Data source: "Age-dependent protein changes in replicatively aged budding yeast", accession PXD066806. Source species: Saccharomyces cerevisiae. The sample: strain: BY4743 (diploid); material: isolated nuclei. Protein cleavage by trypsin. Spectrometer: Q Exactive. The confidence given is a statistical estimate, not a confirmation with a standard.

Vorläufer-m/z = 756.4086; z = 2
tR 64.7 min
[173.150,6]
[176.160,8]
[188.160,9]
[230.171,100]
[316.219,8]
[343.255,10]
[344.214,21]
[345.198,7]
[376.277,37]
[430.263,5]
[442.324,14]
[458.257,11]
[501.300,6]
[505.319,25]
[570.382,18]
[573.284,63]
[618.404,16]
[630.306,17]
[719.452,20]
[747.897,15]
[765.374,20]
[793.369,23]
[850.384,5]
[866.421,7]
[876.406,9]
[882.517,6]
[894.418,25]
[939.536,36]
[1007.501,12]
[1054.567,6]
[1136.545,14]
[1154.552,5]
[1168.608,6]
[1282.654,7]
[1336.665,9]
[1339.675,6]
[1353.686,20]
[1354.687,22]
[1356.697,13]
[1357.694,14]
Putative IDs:
#1 (tmt)-NNDGYTIEK(tmt) (very strong)
PTMs: a TMT 6/10/11-plex tag on the N-terminus and a TMT 6/10/11-plex tag on K9
Chemical formula: C60[13C]8H108N14[15N]2O22
Theoretical neutral mass: 1510.8033 Da
Bond coverage: 8 of 8
Specificity: one end was not made by the enzyme
Residues the ladder does not order: none
Peak identities:
[173.150,6] [?]
[176.160,8] [?]
[188.160,9] [?]
[230.171,100] [cleaved tag]
[316.219,8] [a(1)]
[343.255,10] [?]
[344.214,21] [b(1)]
[345.198,7] [?]
[376.277,37] [y(1)]
[430.263,5] [a(2)]
[442.324,14] [?]
[458.257,11] [b(2)]
[501.300,6] [?]
[505.319,25] [y(2)]
[570.382,18] [?]
[573.284,63] [b(3)]
[618.404,16] [y(3)]
[630.306,17] [b(4)]
[719.452,20] [y(4)]
[747.897,15] [precursor-NH3²⁺]
[765.374,20] [a(5)]
[793.369,23] [b(5)]
[850.384,5] [?]
[866.421,7] [a(6)]
[876.406,9] [b(6)-H2O]
[882.517,6] [y(5)]
[894.418,25] [b(6)]
[939.536,36] [y(6)]
[1007.501,12] [b(7)]
[1054.567,6] [y(7)]
[1136.545,14] [b(8)]
[1154.552,5] [?]
[1168.608,6] [y(8)]
[1282.654,7] [?]
[1336.665,9] [?]
[1339.675,6] [?]
[1353.686,20] [?]
[1354.687,22] [?]
[1356.697,13] [?]
[1357.694,14] [?]